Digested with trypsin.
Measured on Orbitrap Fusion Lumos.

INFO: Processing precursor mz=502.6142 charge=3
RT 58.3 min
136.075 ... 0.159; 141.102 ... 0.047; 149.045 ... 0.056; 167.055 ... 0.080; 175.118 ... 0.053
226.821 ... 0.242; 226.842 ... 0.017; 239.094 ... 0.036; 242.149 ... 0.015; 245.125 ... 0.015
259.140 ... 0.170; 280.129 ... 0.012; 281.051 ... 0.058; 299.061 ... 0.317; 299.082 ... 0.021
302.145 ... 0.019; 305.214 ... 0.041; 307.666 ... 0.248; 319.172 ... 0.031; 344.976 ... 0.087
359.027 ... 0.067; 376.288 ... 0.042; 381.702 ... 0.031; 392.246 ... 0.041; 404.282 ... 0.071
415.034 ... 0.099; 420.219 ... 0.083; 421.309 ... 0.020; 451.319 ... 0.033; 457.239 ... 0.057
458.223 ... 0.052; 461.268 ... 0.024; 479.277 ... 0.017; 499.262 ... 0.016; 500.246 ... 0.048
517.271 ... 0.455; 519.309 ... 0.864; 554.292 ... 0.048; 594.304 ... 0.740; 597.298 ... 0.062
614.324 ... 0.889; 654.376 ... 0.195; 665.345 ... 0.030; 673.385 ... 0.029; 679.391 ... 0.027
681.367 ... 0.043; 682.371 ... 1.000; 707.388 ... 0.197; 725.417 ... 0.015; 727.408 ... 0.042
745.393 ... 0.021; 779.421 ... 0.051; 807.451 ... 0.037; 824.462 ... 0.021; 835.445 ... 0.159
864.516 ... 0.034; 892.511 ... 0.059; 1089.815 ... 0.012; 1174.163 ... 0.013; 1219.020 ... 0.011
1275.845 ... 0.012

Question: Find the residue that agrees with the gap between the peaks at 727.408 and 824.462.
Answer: Spacing 97.054 -> proline (P), residue mass 97.053.

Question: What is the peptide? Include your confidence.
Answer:
  (tmtpro)-VDYPLPPTGSR - 0.99

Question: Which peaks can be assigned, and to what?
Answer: 175.118 y1, 319.172 y3, 420.219 y4, 517.271 y5, 259.140 y5²⁺, 614.324 y6, 307.666 y6²⁺, 727.408 y7, 824.462 y8, 404.282 b1, 519.309 b2, 682.371 b3, 779.421 b4, 892.511 b5, 245.125 y2-NH3, 302.145 y3-NH3, 499.262 y5-H2O, 500.246 y5-NH3, 597.298 y6-NH3, 376.288 a1, 654.376 a3, 864.516 a5, 136.075 Imm-Y, 305.214 intact tag